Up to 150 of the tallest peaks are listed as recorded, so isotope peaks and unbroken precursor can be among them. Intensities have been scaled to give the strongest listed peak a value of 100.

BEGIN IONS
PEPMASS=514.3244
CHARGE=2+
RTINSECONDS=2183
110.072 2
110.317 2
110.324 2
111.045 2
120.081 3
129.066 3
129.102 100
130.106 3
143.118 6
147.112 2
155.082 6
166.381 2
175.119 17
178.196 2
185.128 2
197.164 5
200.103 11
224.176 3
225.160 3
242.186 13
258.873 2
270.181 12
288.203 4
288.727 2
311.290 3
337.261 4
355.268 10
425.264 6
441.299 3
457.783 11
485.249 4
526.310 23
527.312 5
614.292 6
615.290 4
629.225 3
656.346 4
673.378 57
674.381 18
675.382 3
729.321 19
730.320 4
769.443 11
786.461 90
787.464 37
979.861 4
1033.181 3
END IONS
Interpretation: LKLFTHLR
Est. probability: 99%
Other contenders: nothing close
Mods: none
Elemental formula: C49H82N14O10
Calculated mass: 1026.6338 Da
Mass error: +0.4 ppm
Matched intensity: 60%
Species: Homo sapiens
Observed mass: 1026.634 Da
Order not fixed by the main ion series: none
Marked peaks: {"175.119": "y1 +R", "288.203": "y2 +L", "425.264": "y3 +H", "526.310": "y4 +T", "673.378": "y5 +F", "786.461": "y6 +L", "457.783": "y7++ +K", "242.186": "b2 +LK", "355.268": "b3 +L", "656.346": "y5-NH3", "769.443": "y6-NH3", "224.176": "b2-H2O", "225.160": "b2-NH3", "337.261": "b3-H2O", "110.072": "imm H", "120.081": "imm F", "527.312": "y4 isotope", "674.381": "y5 isotope", "675.382": "y5 2nd isotope", "787.464": "y6 isotope"}

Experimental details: organism=Homo sapiens. Proteins were proteolysed with trypsin. Acquired with HCD fragmentation.